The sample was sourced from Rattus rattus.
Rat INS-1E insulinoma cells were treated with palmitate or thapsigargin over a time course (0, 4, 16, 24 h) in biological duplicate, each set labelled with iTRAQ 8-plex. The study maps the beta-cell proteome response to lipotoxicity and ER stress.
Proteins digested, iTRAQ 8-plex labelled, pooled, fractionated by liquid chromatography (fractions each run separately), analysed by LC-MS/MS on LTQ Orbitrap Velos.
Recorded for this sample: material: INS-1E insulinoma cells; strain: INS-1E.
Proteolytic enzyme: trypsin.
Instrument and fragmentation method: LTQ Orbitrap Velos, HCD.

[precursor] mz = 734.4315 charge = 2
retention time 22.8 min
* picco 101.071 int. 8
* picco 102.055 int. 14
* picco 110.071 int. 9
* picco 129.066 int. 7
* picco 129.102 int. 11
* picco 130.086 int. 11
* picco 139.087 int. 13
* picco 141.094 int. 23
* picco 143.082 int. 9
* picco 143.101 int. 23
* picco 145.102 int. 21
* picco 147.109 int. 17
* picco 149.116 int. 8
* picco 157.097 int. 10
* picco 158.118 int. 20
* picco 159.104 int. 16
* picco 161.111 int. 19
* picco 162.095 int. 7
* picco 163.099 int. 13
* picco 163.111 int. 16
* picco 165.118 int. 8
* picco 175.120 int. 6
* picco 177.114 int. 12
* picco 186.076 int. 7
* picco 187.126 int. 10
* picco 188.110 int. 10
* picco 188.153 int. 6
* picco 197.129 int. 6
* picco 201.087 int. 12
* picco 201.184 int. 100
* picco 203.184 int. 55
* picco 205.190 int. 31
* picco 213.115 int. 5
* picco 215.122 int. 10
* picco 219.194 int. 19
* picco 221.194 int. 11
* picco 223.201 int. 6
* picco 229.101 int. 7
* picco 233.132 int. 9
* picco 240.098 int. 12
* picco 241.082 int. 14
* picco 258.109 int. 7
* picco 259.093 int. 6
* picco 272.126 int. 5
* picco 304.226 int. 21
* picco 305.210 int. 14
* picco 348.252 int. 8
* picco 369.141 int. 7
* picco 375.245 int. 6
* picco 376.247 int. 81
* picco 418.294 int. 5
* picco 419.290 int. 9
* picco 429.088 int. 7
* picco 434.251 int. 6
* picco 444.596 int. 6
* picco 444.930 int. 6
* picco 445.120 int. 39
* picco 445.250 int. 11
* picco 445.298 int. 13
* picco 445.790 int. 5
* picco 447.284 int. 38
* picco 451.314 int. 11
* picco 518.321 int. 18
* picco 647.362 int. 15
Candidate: (itraq8)-AAAEEQIK(itraq8)
Probability correct: 99%
PTMs: an iTRAQ 8-plex tag on the N-terminus and an iTRAQ 8-plex tag on K8 | Precursor error: -4.7 ppm | Bonds covered: 5 of 7 | Order taken from the database: E5-I7
Assignments: 376.247 b1; 447.284 b2; 518.321 b3; 647.362 b4; 102.055 imm(E); 305.210 tag ion; 451.314 y1; 419.290 a2; 348.252 a1; 101.071 imm(Q)